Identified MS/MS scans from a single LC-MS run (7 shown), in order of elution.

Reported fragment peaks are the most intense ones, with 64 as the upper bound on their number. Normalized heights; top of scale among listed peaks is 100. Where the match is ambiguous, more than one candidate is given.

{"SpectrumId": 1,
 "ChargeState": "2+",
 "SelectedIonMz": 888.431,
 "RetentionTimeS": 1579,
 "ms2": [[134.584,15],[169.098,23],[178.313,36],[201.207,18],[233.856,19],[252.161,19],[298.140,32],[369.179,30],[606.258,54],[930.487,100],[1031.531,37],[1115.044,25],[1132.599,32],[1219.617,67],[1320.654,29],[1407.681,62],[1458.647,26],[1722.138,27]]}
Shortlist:
- PAEASTSTTPAQQYPAR: 90%
Intensity explained: 58%
Bonds covered: 7 of 16
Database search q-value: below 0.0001
From protein: BY PROTMAP: gi|472588334|gb|EMS25806.1| lupus La protein [Rhodosporidium toruloides NP11] gi|647396121|emb|CDR38144.1| RHTO0S03e04522g1_1 [Rhodosporidium toruloides] (FGENESH: predicted gene_1.683, A0A0K3C894)
Taxon: Rhodotorula toruloides
Ion assignments: 169.098: b2+ | 298.140: b3+ | 369.179: b4+ | 930.487: y8+ | 1031.531: y9+ | 1219.617: y11+ | 1320.654: y12+ | 1407.681: y13+

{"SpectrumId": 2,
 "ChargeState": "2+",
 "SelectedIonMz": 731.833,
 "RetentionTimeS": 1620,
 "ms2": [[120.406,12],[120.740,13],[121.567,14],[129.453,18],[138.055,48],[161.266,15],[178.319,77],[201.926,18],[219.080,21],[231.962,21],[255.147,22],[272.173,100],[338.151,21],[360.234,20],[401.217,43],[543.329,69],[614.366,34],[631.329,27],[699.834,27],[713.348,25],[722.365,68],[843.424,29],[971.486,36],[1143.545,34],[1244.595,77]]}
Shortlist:
- AM(+15.99)TGDGANDAPALSR: 90%
Intensity explained: 37%
Bonds covered: 6 of 14
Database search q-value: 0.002
Ion assignments: 219.080: b2+ | 543.329: y5+ | 614.366: y6+ | 699.834: precursor-CH4SO++ | 843.424: y8+ | 971.486: y10+ | 1143.545: y12+ | 1244.595: y13+

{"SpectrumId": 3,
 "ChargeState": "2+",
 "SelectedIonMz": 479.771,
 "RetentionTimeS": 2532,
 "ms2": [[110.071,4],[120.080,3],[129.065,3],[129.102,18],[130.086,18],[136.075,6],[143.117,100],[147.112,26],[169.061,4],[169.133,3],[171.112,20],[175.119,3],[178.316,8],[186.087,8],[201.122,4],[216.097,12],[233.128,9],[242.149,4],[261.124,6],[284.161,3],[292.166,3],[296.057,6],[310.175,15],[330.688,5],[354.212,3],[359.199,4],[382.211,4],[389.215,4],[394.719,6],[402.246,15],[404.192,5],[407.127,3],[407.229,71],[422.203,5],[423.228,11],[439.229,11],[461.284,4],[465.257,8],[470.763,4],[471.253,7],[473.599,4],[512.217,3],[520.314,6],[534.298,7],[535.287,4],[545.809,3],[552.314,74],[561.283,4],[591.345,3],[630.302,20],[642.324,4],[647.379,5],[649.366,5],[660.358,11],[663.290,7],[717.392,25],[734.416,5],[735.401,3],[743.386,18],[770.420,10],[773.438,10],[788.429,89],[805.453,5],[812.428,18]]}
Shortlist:
- GIAGS(-18.01)ALPYK: 90%
Intensity explained: 72%
Bonds covered: 8 of 9
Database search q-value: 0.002
Ion assignments: 129.065: int AG | 129.102: y1-H2O+ | 130.086: y1-NH3+ | 136.075: imm Y | 143.117: a2+ | 147.112: y1+ | 171.112: b2+ | 233.128: int PY-CO | 242.149: b3+ | 261.124: int PY | 292.166: y2-H2O+ | 310.175: y2+ | 330.688: y6++ | 359.199: y7++ | 389.215: y3-H2O+ | 394.719: y8++ | 407.229: y3+ | 439.229: b6+ | 470.763: precursor-H2O++ | 471.253: precursor-NH3++ | 520.314: y4+ | 534.298: b7-H2O+ | 552.314: b7+ | 591.345: y5+ | 649.366: b8+ | 717.392: y7+ | 770.420: y8-H2O+ | 788.429: y8+ | 812.428: b9+

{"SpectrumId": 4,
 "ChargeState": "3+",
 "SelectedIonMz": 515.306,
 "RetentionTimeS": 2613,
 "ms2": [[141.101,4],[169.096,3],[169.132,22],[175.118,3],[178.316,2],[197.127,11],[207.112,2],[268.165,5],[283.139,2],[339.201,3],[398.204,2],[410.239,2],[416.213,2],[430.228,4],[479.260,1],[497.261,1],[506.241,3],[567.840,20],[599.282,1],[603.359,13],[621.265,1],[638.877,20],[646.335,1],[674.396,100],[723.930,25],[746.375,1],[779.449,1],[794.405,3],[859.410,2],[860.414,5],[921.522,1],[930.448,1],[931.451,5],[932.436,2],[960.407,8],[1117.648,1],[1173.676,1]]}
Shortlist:
- PVAAAPVAAARPSPIR: 90%
Intensity explained: 82%
Bonds covered: 6 of 15
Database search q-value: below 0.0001
Ion assignments: 141.101: int AP-CO | 169.096: int AP | 169.132: a2+ | 175.118: y1+ | 197.127: b2+ | 268.165: b3+ | 339.201: b4+ | 410.239: b5+ | 567.840: y11++ | 603.359: y12++ | 638.877: y13++ | 674.396: y14++ | 723.930: y15++ | 779.449: y7-NH3+ | 921.522: y9-NH3+ | 1117.648: y11-NH3+

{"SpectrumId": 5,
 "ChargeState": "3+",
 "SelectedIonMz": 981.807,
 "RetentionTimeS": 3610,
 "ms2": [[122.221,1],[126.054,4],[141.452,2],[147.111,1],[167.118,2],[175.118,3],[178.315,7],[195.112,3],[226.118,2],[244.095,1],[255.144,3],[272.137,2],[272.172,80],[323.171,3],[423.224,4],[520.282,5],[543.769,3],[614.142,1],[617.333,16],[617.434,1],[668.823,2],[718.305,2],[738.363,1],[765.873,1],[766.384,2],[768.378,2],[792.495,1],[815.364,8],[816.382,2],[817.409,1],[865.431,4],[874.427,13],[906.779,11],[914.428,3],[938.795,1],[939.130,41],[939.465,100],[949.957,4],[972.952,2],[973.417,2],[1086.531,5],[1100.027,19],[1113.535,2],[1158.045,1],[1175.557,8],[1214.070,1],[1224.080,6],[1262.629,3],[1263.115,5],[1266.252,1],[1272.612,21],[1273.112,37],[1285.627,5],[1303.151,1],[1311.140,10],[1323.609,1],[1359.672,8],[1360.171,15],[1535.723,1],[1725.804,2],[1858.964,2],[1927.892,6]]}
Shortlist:
- GAPPPPLDPYGRPPMDAGAPPPSSAYDPR: 90%
Intensity explained: 70%
Bonds covered: 12 of 28
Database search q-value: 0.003
Ion assignments: 175.118: y1+ | 226.118: b3+ | 244.095: int DAG | 255.144: y2-NH3+ | 272.172: y2+ | 323.171: b4+ | 423.224: int PPLD | 520.282: int PPPLD | 543.769: y10++ | 617.333: int PPPPLD | 865.431: b17++ | 874.427: y8-H2O+ | 906.779: y26+++ | 939.130: y27+++ | 939.465: y27+++ isotope | 1086.531: y10+ | 1100.027: y21++ | 1214.070: y23++ | 1262.629: y24++ | 1285.627: y13+ | 1311.140: y25++ | 1359.672: y26++ | 1360.171: y26++ isotope | 1725.804: y17+

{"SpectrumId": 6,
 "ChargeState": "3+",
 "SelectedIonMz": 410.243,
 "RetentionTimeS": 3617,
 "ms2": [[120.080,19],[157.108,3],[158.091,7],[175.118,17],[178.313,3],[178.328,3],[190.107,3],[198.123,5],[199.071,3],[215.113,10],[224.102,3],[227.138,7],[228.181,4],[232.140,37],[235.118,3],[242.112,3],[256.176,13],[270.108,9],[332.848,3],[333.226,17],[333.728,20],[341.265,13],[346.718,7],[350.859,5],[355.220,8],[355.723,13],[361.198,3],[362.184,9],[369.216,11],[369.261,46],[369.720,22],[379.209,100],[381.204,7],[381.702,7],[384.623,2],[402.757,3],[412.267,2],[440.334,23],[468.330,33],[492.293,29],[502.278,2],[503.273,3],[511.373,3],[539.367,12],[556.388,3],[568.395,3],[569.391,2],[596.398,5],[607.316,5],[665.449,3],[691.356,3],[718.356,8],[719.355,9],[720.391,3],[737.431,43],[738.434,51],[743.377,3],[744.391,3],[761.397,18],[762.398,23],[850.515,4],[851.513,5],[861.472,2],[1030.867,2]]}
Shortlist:
- RVLVAT(-18.01)DIFGR: 85%
- other: 15%
Intensity explained: 65%
Bonds covered: 9 of 10
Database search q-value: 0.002
Ion assignments: 120.080: b2-NH3++ | 157.108: y1-H2O+ | 158.091: y1-NH3+ | 175.118: y1+ | 190.107: y3++ | 199.071: int T(-18.01)D | 215.113: y2-NH3+ | 228.181: a2+ | 232.140: y2+ | 256.176: b2+ | 270.108: int AT(-18.01)D | 341.265: a3+ | 361.198: y3-H2O+ | 362.184: y3-NH3+ | 369.216: b7++ | 369.261: b3+ | 379.209: y3+ | 381.204: y7++ | 440.334: a4+ | 468.330: b4+ | 492.293: y4+ | 511.373: a5+ | 539.367: b5+ | 607.316: y5+ | 720.391: b7-NH3+ | 737.431: b7+ | 743.377: y7-H2O+ | 761.397: y7+ | 850.515: b8+

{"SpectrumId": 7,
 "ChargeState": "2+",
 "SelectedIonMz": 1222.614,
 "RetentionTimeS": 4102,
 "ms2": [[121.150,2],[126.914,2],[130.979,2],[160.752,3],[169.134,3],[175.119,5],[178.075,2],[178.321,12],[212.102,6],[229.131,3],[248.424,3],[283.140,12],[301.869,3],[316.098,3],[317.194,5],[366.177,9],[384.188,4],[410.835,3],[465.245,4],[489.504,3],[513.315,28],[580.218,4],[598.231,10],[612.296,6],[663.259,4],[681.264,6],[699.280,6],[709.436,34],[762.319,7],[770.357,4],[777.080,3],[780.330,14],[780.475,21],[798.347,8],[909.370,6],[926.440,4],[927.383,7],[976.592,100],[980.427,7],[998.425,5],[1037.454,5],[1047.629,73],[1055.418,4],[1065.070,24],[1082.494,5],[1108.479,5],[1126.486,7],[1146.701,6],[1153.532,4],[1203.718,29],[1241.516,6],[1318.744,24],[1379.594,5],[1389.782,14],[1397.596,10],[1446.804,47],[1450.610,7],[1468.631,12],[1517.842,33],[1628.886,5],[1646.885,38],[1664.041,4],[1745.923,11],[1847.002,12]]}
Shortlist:
- SC(+125.05)PNATVEAGADGVAPVAPVPVAAR: 99%
Intensity explained: 86%
Bonds covered: 17 of 24
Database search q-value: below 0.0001
From protein: BY PROTMAP: gi|647395273|emb|CDR36563.1| RHTO0S02e03840g1_1 [Rhodosporidium toruloides] (FGENESH: predicted gene_8.389, A0A0K3CI80)
Taxon: Rhodotorula toruloides
Ion assignments: 175.119: y1+ | 212.102: int PN | 229.131: y2-NH3+ | 283.140: int PNA | 316.098: b2+ | 317.194: y3+ | 384.188: int PNAT | 513.315: y5+ | 580.218: b5-H2O+ | 598.231: b5+ | 612.296: int PNATVE | 681.264: b6-H2O+ | 699.280: b6+ | 709.436: y7+ | 780.330: b7-H2O+ | 780.475: y8+ | 798.347: b7+ | 909.370: b8-H2O+ | 927.383: b8+ | 976.592: y10+ | 980.427: b9-H2O+ | 998.425: b9+ | 1047.629: y11+ | 1065.070: y23++ | 1108.479: b11-H2O+ | 1126.486: b11+ | 1146.701: y12+ | 1203.718: y13+ | 1241.516: b12+ | 1318.744: y14+ | 1379.594: b14-H2O+ | 1389.782: y15+ | 1397.596: b14+ | 1446.804: y16+ | 1450.610: b15-H2O+ | 1468.631: b15+ | 1517.842: y17+ | 1628.886: y18-H2O+ | 1646.885: y18+ | 1847.002: y20+

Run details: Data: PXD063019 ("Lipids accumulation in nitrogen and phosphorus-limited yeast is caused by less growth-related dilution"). Species listed for the study: Yarrowia lipolytica and Rhodotorula toruloides. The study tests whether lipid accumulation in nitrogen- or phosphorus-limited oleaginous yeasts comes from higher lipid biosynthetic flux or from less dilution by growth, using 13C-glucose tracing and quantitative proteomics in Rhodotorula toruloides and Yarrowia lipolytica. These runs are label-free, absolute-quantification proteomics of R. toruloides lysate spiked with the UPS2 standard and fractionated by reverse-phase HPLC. Sample conditions: strain: IFO0880; material: cells; method: label-free data-dependent acquisition, Orbitrap Fusion Lumos. Proteins were subjected to digestion with trypsin. MS2 fragmentation method: HCD.